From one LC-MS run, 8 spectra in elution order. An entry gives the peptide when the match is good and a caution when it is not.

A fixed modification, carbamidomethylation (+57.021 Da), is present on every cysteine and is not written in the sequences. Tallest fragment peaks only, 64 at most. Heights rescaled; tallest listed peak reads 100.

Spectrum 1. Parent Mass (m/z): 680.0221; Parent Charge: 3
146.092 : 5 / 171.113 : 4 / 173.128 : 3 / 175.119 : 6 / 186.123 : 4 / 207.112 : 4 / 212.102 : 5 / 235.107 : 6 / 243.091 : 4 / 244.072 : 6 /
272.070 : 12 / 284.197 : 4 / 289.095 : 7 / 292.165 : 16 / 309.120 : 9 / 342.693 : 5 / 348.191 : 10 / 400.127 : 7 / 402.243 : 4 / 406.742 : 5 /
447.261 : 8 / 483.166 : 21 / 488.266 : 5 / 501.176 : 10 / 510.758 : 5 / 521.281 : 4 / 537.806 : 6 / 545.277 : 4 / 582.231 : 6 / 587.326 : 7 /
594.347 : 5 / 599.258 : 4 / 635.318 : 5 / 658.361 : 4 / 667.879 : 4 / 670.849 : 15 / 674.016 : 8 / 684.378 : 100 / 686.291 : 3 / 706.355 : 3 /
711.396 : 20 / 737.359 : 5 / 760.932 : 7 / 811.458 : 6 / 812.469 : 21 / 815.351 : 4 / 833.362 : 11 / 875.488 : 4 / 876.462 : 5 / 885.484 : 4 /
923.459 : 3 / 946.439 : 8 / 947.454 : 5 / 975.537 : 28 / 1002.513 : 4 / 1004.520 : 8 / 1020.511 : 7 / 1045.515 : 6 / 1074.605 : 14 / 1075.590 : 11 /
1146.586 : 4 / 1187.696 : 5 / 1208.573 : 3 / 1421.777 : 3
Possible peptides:
  QCQTVSFIVYKPGQGIGR, probability 99%
Error: -1.0 ppm
Bond coverage: 13 of 17
Fragment annotation: 171.113 int GI; 175.119 y1; 207.112 int SF-CO; 235.107 int SF; 272.070 b2-NH3; 289.095 b2; 292.165 int YK; 342.693 y7^2; 348.191 int SFI; 400.127 b3-NH3; 402.243 y4; 406.742 y8^2; 447.261 int VSFI; 488.266 y9^2; 501.176 b4-NH3; 537.806 y10^2; 587.326 y6; 594.347 y11^2; 599.258 b5-H2O; 667.879 y12^2; 674.016 prec-H2O^3; 684.378 y7; 686.291 b6-H2O; 711.396 y13^2; 760.932 y14^2; 811.458 y15^2; 812.469 y8; 833.362 b7-H2O; 875.488 y16^2; 923.459 b17-H2O^2; 946.439 b8-H2O; 975.537 y9; 1045.515 b9-H2O; 1074.605 y10; 1187.696 y11; 1208.573 b10-H2O; 1421.777 y13

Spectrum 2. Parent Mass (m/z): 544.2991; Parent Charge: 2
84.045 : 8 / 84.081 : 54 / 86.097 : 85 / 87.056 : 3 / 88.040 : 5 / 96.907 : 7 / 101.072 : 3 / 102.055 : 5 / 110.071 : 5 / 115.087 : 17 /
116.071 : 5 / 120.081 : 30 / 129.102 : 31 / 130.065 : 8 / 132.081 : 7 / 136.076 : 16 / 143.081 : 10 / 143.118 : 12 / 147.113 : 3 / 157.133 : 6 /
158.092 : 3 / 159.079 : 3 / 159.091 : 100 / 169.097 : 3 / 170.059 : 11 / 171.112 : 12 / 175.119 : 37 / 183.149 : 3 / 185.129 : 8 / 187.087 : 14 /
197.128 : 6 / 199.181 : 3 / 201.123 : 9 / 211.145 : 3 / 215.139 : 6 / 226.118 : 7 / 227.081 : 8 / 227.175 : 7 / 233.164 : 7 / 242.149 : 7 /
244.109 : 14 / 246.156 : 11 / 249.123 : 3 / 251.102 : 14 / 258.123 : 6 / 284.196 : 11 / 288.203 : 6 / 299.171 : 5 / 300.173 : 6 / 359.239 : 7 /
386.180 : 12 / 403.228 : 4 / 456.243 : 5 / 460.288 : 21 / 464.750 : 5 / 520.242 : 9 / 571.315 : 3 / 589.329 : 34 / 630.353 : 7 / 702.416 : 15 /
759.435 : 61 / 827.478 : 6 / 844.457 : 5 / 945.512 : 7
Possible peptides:
  AAWGIETLAR, probability 99%
Error: +1.3 ppm
Bond coverage: 8 of 9
From protein: Precorrin-8X methylmutase (Osc7112_5590, K9VNY6)
Fragment annotation: 84.045 imm(E-H2O); 86.097 imm(L/I); 102.055 imm(E); 115.087 a2; 143.081 b2; 143.118 int GI-CO; 157.133 int LA-CO; 158.092 y1-NH3; 159.091 imm(W); 171.112 int GI; 175.119 y1; 185.129 int LA; 197.128 int TL-H2O; 215.139 int TL; 244.109 int WG; 246.156 y2; 258.123 int AW; 359.239 y3; 386.180 b4; 460.288 y4; 464.750 y8-NH3^2; 571.315 y5-H2O; 589.329 y5; 702.416 y6; 759.435 y7; 945.512 y8

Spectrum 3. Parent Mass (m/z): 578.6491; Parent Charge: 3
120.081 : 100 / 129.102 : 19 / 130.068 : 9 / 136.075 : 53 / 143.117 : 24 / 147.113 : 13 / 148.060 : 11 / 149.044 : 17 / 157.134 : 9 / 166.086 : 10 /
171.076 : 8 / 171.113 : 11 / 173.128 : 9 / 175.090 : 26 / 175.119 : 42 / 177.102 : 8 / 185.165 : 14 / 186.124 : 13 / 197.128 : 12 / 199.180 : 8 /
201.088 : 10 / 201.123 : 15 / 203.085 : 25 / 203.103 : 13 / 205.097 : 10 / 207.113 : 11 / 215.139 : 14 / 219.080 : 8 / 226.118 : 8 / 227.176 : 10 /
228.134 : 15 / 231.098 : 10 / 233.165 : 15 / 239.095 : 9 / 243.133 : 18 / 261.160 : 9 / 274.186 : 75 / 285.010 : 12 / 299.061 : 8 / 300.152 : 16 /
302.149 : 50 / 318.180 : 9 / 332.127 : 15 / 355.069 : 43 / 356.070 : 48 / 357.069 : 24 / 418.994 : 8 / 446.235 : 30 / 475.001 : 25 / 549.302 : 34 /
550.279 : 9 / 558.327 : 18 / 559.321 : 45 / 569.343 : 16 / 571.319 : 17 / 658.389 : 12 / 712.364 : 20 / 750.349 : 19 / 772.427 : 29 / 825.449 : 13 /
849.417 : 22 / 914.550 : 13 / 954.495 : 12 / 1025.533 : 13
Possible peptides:
  QAHNVAEVLNVIGDVR, probability 99%
Error: +2.0 ppm
Bond coverage: 9 of 15
Fragment annotation: 175.119 y1; 274.186 y2; 300.152 int VAE; 302.149 b6-H2O^2; 446.235 y4; 550.279 b5; 559.321 y5; 658.389 y6; 750.349 b7; 772.427 y7; 849.417 b8

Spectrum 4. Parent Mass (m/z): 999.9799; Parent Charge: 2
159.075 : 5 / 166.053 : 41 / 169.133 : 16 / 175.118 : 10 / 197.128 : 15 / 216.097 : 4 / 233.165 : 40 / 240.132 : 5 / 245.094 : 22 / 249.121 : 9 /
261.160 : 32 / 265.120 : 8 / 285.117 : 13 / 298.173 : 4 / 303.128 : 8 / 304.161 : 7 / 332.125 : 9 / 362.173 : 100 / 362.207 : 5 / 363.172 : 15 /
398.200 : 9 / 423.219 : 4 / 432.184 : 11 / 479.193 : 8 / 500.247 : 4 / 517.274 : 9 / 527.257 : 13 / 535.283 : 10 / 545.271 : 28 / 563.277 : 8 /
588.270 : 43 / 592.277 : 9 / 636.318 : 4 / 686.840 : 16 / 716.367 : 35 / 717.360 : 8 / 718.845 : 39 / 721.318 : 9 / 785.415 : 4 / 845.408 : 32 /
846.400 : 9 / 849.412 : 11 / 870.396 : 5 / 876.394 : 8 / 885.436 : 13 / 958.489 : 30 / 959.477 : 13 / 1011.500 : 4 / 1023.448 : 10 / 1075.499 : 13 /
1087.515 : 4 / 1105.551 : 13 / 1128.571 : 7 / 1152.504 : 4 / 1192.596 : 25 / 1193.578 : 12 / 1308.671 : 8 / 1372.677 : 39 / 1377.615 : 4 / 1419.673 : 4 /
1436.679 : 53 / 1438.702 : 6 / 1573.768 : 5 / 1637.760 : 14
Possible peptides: no reliable match

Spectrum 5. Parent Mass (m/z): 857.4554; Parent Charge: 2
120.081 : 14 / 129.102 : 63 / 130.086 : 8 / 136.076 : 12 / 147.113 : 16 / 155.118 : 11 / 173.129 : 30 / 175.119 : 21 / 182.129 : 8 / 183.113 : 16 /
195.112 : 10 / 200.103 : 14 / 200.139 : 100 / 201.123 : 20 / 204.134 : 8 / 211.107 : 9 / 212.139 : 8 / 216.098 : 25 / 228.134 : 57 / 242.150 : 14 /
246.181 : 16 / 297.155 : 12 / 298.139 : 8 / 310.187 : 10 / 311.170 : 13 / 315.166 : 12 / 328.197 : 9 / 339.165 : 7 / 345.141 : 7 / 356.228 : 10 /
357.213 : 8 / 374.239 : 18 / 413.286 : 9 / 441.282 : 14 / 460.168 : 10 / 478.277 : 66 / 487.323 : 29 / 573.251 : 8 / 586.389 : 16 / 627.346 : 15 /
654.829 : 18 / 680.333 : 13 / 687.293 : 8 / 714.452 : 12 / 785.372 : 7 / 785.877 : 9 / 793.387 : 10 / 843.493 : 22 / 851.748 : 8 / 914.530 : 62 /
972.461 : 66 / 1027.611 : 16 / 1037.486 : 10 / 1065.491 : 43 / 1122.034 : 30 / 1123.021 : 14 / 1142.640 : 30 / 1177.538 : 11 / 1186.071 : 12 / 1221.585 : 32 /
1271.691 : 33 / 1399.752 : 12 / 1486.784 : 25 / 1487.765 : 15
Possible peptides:
  NLSQEEIAEQVVQVK, probability 99%
Error: +1.0 ppm
Bond coverage: 7 of 14
Fragment annotation: 129.102 y1-H2O; 130.086 y1-NH3; 147.113 y1; 200.139 a2; 211.107 b2-NH3; 228.134 b2; 246.181 y2; 297.155 b3-H2O; 298.139 b3-NH3; 315.166 b3; 345.141 int SQE; 356.228 y3-H2O; 357.213 y3-NH3; 374.239 y3; 627.346 y11-H2O^2; 1142.640 y10; 1271.691 y11; 1399.752 y12; 1486.784 y13

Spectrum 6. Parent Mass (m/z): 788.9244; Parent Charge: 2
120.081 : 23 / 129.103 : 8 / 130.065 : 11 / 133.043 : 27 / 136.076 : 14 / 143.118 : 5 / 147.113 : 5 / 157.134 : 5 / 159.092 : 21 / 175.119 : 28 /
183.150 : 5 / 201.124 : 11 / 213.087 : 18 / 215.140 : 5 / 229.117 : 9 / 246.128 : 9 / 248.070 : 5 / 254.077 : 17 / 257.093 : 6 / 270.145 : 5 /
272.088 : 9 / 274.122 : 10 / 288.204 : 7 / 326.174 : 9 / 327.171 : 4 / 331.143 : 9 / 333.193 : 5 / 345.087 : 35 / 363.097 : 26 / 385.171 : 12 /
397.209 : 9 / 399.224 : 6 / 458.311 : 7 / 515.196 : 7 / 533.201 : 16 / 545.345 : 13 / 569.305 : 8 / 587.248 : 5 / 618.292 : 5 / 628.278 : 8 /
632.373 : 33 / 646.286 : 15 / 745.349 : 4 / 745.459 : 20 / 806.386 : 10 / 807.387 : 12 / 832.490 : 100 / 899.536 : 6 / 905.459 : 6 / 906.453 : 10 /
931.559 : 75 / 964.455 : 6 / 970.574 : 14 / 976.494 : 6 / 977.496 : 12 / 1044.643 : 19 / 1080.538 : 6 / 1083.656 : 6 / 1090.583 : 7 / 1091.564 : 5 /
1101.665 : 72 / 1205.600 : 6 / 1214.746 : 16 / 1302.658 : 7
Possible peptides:
  DSCLGLVSISSGLLR, probability 99%
Error: +3.3 ppm
Bond coverage: 11 of 14
Fragment annotation: 133.043 imm(C(cam)); 175.119 y1; 201.124 int SI; 246.128 int CL-CO; 248.070 int SC; 274.122 int CL; 288.204 y2; 331.143 int CLG; 345.087 b3-H2O; 363.097 b3; 458.311 y4; 515.196 b5-H2O; 533.201 b5; 545.345 y5; 618.292 a6; 628.278 b6-H2O; 632.373 y6; 646.286 b6; 745.349 b7; 745.459 y7; 832.490 y8; 931.559 y9; 1044.643 y10; 1083.656 y11-H2O; 1101.665 y11; 1214.746 y12

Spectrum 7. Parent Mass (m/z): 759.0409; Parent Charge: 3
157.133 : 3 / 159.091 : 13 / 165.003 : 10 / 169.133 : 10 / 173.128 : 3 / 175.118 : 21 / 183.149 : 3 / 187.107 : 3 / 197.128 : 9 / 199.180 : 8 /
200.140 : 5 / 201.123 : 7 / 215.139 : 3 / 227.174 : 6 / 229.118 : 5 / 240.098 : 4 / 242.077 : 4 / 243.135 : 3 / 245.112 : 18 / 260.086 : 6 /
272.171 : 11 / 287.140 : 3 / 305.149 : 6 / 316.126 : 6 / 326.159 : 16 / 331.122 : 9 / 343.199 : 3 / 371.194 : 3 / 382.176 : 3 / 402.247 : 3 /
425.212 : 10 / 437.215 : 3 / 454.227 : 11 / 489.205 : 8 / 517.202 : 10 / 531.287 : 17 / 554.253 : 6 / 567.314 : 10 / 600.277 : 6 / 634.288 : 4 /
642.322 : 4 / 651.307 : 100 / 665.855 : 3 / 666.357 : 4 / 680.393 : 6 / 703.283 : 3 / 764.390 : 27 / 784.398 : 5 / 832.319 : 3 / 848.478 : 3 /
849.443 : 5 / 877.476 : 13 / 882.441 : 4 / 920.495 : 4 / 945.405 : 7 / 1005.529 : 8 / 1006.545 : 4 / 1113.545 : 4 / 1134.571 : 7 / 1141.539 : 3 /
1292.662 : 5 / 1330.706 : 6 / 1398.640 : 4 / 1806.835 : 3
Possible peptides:
  GSDAWWELPVEQLLPESYR, probability 99%
Error: +2.3 ppm
Bond coverage: 14 of 18
Fragment annotation: 159.091 imm(W); 169.133 int PV-CO; 175.118 y1; 197.128 int PV; 199.180 int LL-CO; 201.123 int VE-CO; 215.139 int EL-CO; 227.174 int LL; 229.118 int VE; 242.077 b3-H2O; 243.135 int EL; 260.086 b3; 316.126 int WE; 326.159 y5^2; 331.122 b4; 371.194 int EQL; 425.212 y3; 454.227 int PVEQ; 489.205 a5; 517.202 b5; 554.253 y4; 567.314 int PVEQL; 634.288 y5-NH3; 651.307 y5; 665.855 y11^2; 666.357 y11^2 M+1; 680.393 int PVEQLL; 703.283 b6; 764.390 y6; 832.319 b7; 877.476 y7; 945.405 b8; 1005.529 y8; 1134.571 y9; 1141.539 b10; 1330.706 y11; 1398.640 b12

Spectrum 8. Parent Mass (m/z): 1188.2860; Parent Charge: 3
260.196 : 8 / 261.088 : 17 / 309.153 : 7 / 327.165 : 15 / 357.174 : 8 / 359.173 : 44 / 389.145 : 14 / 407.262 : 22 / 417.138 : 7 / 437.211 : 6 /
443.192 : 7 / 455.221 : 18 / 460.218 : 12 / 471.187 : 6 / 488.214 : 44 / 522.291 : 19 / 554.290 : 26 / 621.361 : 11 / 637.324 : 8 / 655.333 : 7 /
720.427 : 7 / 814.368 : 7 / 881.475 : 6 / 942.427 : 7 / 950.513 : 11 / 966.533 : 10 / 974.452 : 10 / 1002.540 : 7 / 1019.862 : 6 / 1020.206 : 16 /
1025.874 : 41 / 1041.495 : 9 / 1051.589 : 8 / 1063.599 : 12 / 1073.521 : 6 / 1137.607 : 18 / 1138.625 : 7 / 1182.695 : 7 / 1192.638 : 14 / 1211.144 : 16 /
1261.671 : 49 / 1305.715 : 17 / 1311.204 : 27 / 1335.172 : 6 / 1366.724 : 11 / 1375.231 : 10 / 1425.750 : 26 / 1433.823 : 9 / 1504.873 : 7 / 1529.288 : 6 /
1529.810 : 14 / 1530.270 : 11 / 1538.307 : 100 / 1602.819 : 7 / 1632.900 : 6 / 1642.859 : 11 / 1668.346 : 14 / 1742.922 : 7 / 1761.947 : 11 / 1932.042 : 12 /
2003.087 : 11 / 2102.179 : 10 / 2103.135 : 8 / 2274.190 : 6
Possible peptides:
  VQMEPQTQVTFGDVAGIEQAKLELTEVVDFLK, probability 99%
Error: +2.4 ppm
Bond coverage: 25 of 31
From protein: ATP-dependent zinc metalloprotease FtsH (ftsH, A0A1U7J0D0)
Fragment annotation: 260.196 y2; 261.088 int ME; 309.153 int PQT-H2O; 327.165 int PQT; 359.173 b3; 389.145 int QME; 407.262 y3; 455.221 int PQTQ; 460.218 a4; 471.187 b4-NH3; 488.214 b4; 522.291 y4; 554.290 int PQTQV; 621.361 y5; 655.333 int PQTQVT; 720.427 y6; 814.368 b7; 881.475 y15^2; 942.427 b8; 950.513 y8; 966.533 y17^2; 1041.495 b9; 1051.589 y19^2; 1063.599 y9; 1137.607 y21^2; 1192.638 y10; 1211.144 y22^2; 1261.671 y23^2; 1305.715 y11; 1311.204 y24^2; 1366.724 y25-NH3^2; 1375.231 y25^2; 1425.750 y26^2; 1433.823 y12; 1504.873 y13; 1529.288 y28-H2O^2; 1529.810 y28-NH3^2; 1538.307 y28^2; 1602.819 y29^2; 1632.900 y14; 1668.346 y30^2; 1761.947 y15; 1932.042 y17; 2003.087 y18; 2102.179 y19; 2274.190 y21

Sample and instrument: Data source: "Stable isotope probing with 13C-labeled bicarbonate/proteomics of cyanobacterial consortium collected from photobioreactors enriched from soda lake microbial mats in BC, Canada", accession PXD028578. This one is from Phormidium sp. OSCR. Proteins were cut into peptides with trypsin. Which instrument and fragmentation? Q Exactive and HCD.